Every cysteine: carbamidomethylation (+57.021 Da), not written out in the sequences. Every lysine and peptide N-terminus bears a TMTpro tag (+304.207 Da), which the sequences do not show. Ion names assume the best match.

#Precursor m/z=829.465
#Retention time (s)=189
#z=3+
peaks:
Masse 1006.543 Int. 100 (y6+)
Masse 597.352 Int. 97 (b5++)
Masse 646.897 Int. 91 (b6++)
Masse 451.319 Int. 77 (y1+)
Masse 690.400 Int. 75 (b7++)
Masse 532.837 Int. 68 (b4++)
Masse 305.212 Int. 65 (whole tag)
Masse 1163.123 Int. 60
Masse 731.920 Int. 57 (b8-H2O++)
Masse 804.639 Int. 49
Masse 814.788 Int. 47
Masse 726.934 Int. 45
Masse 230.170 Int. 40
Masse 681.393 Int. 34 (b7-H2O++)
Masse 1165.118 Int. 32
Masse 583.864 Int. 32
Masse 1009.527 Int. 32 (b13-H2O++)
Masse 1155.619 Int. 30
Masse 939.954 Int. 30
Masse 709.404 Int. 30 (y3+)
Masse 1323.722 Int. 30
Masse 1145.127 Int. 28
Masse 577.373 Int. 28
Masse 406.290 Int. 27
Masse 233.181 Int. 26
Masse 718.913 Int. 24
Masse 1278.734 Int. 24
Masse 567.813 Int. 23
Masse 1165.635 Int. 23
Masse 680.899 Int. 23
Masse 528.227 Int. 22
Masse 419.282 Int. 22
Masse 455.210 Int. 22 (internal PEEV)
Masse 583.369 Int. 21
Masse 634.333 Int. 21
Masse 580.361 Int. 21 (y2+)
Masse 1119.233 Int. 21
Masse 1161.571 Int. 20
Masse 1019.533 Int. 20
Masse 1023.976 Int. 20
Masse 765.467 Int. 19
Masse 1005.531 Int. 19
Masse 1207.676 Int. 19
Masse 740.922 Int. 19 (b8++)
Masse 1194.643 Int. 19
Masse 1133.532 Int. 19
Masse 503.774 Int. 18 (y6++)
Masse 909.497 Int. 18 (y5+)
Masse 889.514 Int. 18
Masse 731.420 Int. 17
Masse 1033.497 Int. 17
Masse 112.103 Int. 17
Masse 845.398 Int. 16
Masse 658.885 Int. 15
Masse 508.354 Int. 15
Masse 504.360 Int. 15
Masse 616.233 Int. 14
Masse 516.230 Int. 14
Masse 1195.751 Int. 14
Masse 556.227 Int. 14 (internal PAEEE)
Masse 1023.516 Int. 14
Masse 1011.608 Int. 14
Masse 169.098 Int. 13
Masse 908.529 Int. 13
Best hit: KTPEEVSTPAEEEK
Posterior probability: 0.99
Mods: only the fixed ones
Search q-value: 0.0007
Protein match: Ankyrin-2 (ANK2, Q01484)
Position in protein: 3796-3809
Species: Homo sapiens
Neutral mass: 2485.373 Da
Cleavage: one end was not made by the enzyme
Order taken from the database: K1-E4, A10-E11

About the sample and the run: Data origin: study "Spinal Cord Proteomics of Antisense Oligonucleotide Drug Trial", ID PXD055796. The material is from Homo sapiens. Proteins were cut into peptides with trypsin. Spectra were recorded on Orbitrap Astral using HCD fragmentation.